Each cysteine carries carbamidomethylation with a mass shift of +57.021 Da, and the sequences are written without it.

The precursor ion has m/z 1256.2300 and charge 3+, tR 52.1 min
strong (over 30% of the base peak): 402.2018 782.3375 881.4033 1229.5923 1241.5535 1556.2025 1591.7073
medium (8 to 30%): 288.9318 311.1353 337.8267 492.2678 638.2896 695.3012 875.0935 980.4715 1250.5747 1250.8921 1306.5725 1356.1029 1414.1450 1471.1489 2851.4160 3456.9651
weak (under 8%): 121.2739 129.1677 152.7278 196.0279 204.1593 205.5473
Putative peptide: EQAQQAGLDDEVPHGQ(deam)ESDLFSETSSVVSGSEMSGK
Estimated probability: 60%
Alternative assignments: EQAQQAGLDDEVPHGQESDLFSETSSVVSGSEMSGK with an M+1 precursor (prob. 25%)
A deamidated peptide is hard to tell from a heavier isotope of the unmodified one.
Source protein: Elongator complex protein 1 (ELP1, O95163)
Location: 1146-1181
Protein's organism: Homo sapiens
Neutral mass: 3765.668 Da
Assignments (first sequence):
- b3-H2O, 311.1353
- y6, 638.2896
- y7, 695.3012
- y8, 782.3375
- y9, 881.4033
- y10, 980.4715
- y26^2, 1356.1029
- y28^2, 1471.1489
- y30^2, 1556.2025
- y31^2, 1591.7073

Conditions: The sample is from Homo sapiens. Proteins were digested with trypsin. Precursor fragmentation: HCD.